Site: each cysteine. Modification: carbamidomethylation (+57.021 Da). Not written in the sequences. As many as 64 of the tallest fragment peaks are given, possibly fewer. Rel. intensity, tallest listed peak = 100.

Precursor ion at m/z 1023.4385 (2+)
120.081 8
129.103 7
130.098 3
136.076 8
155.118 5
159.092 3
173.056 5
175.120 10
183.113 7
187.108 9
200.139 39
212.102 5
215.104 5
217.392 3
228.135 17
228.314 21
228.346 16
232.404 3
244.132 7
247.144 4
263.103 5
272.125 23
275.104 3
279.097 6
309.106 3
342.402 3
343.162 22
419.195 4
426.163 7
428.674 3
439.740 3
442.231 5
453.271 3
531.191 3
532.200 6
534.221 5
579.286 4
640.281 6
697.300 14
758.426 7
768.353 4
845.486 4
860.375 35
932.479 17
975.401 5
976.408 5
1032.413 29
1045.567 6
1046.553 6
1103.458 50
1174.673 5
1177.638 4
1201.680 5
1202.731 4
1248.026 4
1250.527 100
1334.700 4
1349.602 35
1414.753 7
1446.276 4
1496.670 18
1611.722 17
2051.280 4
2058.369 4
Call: DGVYDFVFAGDYGGNMYR 0.99
Molecular formula: C93H124N22O29S
Calculated mass: 2044.8625 Da
Error: -0.0 ppm
Backbone bonds with an ion: 12 of 17
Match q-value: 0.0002
From protein: PilC1 (pilC1, B6SE66)
Residues: 926-943
Organism: Kingella kingae
Stretches of unproven order: D1-G2, Y4-D5, G14-Y17
Ions assigned:
1250.527 y11
1103.458 y10
860.375 y7
1349.602 y12
1032.413 y9
272.125 b3
1496.670 y13
697.300 y6
175.120 y1
136.076 Y immonium
120.081 F immonium
244.132 a3
640.281 y5
279.097 int(YD)
532.200 b5-H2O
976.408 y8 M+1
173.056 b2
975.401 y8
263.103 int(DF)
247.144 int(FV)

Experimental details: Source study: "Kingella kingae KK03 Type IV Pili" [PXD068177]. The sample originates from Kingella kingae PYKK081. The sample: strain: KK03; genotype: wild type; material: purified type IV pili; medium: chocolate agar. Digested with trypsin. These spectra were measured on Orbitrap Exploris 480.